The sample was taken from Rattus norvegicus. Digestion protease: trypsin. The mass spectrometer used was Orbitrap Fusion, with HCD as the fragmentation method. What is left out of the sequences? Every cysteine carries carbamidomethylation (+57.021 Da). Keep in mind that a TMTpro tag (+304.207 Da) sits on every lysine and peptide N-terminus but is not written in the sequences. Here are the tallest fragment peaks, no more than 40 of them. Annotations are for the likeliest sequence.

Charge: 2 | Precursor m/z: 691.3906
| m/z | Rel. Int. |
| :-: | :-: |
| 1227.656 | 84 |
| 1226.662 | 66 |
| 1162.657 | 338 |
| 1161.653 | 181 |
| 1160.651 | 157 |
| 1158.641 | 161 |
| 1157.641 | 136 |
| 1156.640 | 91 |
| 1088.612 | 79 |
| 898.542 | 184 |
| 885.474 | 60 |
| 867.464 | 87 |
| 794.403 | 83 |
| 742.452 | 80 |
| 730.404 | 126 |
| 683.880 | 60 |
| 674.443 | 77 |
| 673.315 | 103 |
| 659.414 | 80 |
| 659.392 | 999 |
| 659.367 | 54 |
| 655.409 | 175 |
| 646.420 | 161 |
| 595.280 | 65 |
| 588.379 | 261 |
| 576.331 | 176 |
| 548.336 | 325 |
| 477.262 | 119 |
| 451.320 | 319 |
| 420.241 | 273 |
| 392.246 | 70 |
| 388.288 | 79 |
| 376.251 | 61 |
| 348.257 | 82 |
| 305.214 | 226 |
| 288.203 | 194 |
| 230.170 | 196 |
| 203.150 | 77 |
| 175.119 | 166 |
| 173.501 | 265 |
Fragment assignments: 451.320 y1 | 588.379 y2 | 659.414 y3 | 420.241 b1 | 477.262 b2 | 576.331 b3 | 794.403 b5 | 742.452 y4-CH4SO | 898.542 y6-CH4SO | 659.367 b4-CH4SO | 730.404 b5-CH4SO | 867.464 b6-CH4SO | 392.246 a1 | 548.336 a3 | 659.392 prec-CH4SO++ | 305.214 cleaved tag
Peptide matches:
#1 DGVM(ox)AHK - 0.99
Modifications: oxidation on M4
Molecular formula: C47[13C]14H102N12[15N]4O17S
Monoisotopic mass: 1380.7681 Da
Backbone bonds with an ion: 6 of 6
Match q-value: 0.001
Species: Rattus norvegicus
Residues whose order the peaks leave open: none